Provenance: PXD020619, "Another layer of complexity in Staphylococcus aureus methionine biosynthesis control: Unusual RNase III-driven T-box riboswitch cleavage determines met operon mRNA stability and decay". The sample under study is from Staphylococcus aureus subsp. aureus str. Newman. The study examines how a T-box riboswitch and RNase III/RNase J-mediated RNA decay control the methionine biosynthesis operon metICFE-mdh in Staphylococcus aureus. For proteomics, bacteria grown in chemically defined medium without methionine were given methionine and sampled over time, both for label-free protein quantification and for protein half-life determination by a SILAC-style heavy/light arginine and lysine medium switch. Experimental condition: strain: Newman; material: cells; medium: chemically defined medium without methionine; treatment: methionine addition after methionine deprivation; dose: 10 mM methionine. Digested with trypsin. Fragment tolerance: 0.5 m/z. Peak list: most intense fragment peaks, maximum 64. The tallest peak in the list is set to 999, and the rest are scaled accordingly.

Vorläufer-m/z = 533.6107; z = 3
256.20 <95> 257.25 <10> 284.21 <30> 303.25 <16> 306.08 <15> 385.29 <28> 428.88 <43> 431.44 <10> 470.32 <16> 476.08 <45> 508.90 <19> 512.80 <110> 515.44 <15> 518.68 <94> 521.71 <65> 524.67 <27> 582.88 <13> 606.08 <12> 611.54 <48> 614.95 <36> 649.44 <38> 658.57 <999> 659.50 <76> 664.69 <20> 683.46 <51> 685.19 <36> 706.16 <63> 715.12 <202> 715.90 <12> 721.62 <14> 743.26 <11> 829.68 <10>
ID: [Carbamidomethyl]-ILSQEDYFDKKR (confidence 85%) / none of these (confidence 15%)
PTMs: carbamidomethylation on the N-terminus
Chemical formula: C71H111N19O23
Bond coverage: 4 of 11
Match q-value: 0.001
Peak labels: [(256.20, "a_2"), (284.21, "b_2"), (428.88, "y_6^2+"), (518.68, "b_8-H2O^2+ or b_8-NH3^2+"), (614.95, "y_9^2+"), (658.57, "y_10^2+"), (715.12, "y_11^2+")]